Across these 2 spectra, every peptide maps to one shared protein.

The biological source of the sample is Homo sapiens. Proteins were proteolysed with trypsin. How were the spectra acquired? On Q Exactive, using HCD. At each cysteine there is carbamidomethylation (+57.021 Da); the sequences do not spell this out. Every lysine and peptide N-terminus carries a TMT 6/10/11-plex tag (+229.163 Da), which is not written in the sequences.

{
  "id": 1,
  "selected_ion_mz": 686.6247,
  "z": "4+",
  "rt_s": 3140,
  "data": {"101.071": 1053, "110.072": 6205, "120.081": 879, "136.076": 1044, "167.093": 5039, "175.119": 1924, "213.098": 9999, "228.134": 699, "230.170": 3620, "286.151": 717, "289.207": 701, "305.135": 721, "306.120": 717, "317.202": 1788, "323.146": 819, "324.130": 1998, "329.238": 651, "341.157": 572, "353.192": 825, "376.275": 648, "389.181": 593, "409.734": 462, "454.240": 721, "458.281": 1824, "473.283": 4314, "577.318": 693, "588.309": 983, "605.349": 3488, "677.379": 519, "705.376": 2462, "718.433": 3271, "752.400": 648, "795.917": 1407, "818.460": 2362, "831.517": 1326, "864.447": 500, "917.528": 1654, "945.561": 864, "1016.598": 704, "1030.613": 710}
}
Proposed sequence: VEFLLNAHSSKDEVQN[Deamidated]AVQR, almost certain
Peak labels:
- Imm-Q, 101.071
- Imm-H, 110.072
- Imm-F, 120.081
- y1+, 175.119
- int. LN, 228.134
- whole tag, 230.170
- y2-NH3+, 286.151
- int. NAH, 323.146
- b1+, 329.238
- b2+, 458.281
- y4+, 473.283
- y5+, 588.309
- b3+, 605.349
- b4+, 718.433
- y11++, 752.400
- y12++, 795.917
- b5+, 831.517
- y13++, 864.447
- b6+, 945.561
- b7+, 1016.598

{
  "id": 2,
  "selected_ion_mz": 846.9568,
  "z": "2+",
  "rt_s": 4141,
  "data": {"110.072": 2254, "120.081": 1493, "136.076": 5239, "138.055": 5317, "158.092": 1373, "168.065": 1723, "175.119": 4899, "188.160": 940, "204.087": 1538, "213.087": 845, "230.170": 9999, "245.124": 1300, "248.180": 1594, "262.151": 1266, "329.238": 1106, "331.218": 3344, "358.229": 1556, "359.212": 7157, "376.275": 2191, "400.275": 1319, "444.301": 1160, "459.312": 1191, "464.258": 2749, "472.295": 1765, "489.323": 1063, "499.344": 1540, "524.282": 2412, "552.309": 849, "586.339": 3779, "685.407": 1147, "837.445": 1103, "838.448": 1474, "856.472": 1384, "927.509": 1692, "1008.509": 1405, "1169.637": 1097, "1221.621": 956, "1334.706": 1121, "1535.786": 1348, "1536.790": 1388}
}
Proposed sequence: Q[Deamidated]INVGNALEYVSR, almost certain
Peak labels:
- Imm-Y, 136.076
- y1-NH3+, 158.092
- y1+, 175.119
- whole tag, 230.170
- y2-NH3+, 245.124
- y2+, 262.151
- a1+, 331.218
- b1+, 359.212
- a2+, 444.301
- b2+, 472.295
- y4+, 524.282
- b3+, 586.339
- b4+, 685.407
- y7+, 837.445
- parent-NH3++, 838.448
- b6+, 856.472
- b7+, 927.509
- y9+, 1008.509
- b9+, 1169.637
- y11+, 1221.621
- y12+, 1334.706

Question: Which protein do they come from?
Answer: Collagen alpha-3(VI) chain (COL6A3, P12111).